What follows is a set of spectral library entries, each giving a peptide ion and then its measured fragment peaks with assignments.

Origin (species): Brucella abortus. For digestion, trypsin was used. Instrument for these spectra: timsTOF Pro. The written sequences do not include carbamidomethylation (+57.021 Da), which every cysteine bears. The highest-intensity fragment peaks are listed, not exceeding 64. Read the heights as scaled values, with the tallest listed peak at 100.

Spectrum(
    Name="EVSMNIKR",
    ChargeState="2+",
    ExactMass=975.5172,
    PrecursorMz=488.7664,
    m_z=[239.066, 243.164, 265.671, 286.186, 298.138, 303.214, 325.180, 329.623, 331.202, 338.631, 347.204, 353.187, 356.133, 372.641, 375.716, 411.169, 413.090, 416.296, 429.150, 441.144, 449.664, 450.157, 461.233, 461.251, 462.253, 467.183, 467.682, 473.902, 476.249, 482.132, 493.260, 498.212, 513.314, 530.266, 530.342, 545.281, 574.327, 575.323, 575.338, 592.245, 605.286, 645.368, 648.314, 661.383, 663.200, 704.356, 720.327, 730.387, 748.415, 760.397, 775.393, 803.306, 837.279, 844.414, 847.484, 858.466, 862.430, 874.333, 876.427, 914.340, 934.357, 940.497, 958.516, 976.529],
    rel=[3, 3, 2, 2, 2, 8, 3, 4, 2, 9, 2, 3, 3, 4, 3, 2, 2, 17, 3, 3, 3, 4, 2, 3, 8, 2, 9, 2, 4, 3, 2, 5, 5, 2, 44, 2, 7, 12, 5, 2, 14, 6, 4, 18, 2, 15, 4, 17, 100, 25, 19, 2, 4, 3, 15, 2, 23, 5, 20, 11, 9, 6, 39, 13],
    ann=["", "", "", "y2-17", "b3-18", "y2", "", "", "", "", "", "", "", "", "", "", "", "y3", "", "", "", "", "", "", "", "", "", "", "", "", "", "", "y4-17", "", "y4", "", "", "", "", "", "", "", "", "y5", "", "", "", "", "y6", "", "", "", "", "", "y7", "", "", "", "", "", "", "", "", "precursor"]
)
Conf.: very strong, 99%